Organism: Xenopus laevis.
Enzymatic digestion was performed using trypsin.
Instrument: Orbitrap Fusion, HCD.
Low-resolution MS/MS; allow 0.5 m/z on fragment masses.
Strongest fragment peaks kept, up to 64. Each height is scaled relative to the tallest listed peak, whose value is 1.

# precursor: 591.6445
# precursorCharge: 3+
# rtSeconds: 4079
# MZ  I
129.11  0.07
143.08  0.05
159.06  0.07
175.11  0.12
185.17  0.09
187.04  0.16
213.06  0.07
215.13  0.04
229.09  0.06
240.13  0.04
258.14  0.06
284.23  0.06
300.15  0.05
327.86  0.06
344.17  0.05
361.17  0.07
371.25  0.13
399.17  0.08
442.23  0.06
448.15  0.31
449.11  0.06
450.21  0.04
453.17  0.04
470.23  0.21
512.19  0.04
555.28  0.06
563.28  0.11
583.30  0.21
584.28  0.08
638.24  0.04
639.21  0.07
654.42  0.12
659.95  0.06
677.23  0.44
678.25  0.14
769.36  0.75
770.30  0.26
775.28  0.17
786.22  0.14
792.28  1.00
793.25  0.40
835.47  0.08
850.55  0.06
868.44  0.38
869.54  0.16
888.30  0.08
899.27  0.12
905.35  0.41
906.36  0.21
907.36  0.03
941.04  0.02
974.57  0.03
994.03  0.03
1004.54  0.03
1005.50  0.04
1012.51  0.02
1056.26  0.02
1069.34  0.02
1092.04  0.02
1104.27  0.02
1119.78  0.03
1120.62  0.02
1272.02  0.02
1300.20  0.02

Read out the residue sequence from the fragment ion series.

Charge 3+ and m/z 591.6445 put the neutral mass of the precursor at 1771.912 Da.

y series | from C-terminus | start H2O + H+ (19.018):
y1 175.11: +156.09 = R
y2 361.17: +186.06 = W
y3 448.15: +86.98 = S
y4 563.28: +115.13 = D
y5 677.23: +113.95 = N
y6 792.28: +115.05 = D
y7 905.35: +113.07 = L/I
y8 1004.54: +99.19 = V
Subtracting the last y ion from MH+: 768.38 = a gap of unknown composition

From the N-terminus, the b series, with one proton (1.007) as its origin:
b2 258.14: +257.13 = tentatively A + W, or E + K/Q, or R + T, order unknown
b3 371.25: +113.11 = L/I
b4 470.23: +98.98 = V
b5 583.30: +113.07 = L/I
b? 769.36: +186.06 = tentatively W, or A + D, or E + G, or S + V, order unknown
b? 868.44: +99.08 = V

Reading, N- to C-terminus: <257.13>LVL<186.06>VLDNDSWR (unresolved stretches are given as masses). Leu and Ile weigh the same, so both are written L.

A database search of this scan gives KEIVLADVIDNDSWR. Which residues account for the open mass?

Gap 257.13 -> KE (257.138)
Gap 186.06 -> AD (186.064)
Calculated mass 1771.910 Da; observed 1771.912 Da.

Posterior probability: 99%
Marked peaks: y6 (792.28), b7 (769.36), y5 (677.23), y7 (905.35), y6 M+1 (793.25), b8 (868.44), y3 (448.15), b7 M+1 (770.30), b4 (470.23), y7 M+1 (906.36), b5 (583.30), y6-NH3 (775.28), b8 M+1 (869.54), y5 M+1 (678.25), b3 (371.25), b6 or b12-H2O++ (654.42), y1 (175.11), y4 (563.28), b5 M+1 (584.28), y7-NH3 (888.30), y2 (361.17), Imm-W (159.06), y3 M+1 (449.11), b2 (258.14), a4 (442.23), a5 (555.28), y2-NH3 (344.17), b2-H2O (240.13), y8 (1004.54)